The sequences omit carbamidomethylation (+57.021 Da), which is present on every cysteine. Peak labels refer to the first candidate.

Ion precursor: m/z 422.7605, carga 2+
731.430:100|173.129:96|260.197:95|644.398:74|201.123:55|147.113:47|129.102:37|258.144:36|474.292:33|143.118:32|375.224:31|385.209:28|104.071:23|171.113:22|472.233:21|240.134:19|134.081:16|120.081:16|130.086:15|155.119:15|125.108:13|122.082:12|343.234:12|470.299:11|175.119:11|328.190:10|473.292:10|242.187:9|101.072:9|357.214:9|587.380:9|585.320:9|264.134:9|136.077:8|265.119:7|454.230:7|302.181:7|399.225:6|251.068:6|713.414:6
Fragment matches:
147.113  y1 +K
260.197  y2 +I
375.224  y3 +D
474.292  y4 +V
587.380  y5 +I
644.398  y6 +G
731.430  y7 +S
201.123  b2 +LS
258.144  b3 +G
470.299  b5 +IV
585.320  b6 +D
129.102  y1-H2O
130.086  y1-NH3
242.187  y2-H2O
357.214  y3-H2O
713.414  y7-H2O
240.134  b3-H2O
173.129  a2
143.118  int GI-CO
171.113  int GI
385.209  int GIVD
Ranked matches:
1) LSGIVDIK: very high, 99%
Monoisotopic mass: 843.5066 Da
Precursor mass error: -0.1 ppm
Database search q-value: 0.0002
Protein's organism: Homo sapiens
Measured neutral mass: 843.506 Da
Order taken from the database: none

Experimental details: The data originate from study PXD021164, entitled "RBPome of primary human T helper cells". Organism of origin: Homo sapiens. Sample conditions: material: CD4+ T helper cells (TH0 culture); treatment: UV crosslinking; extract: oligo-dT RNA interactome capture eluate, RNase treated. Digestion was done with trypsin. Acquisition details: instrument Q Exactive HF, fragmentation HCD.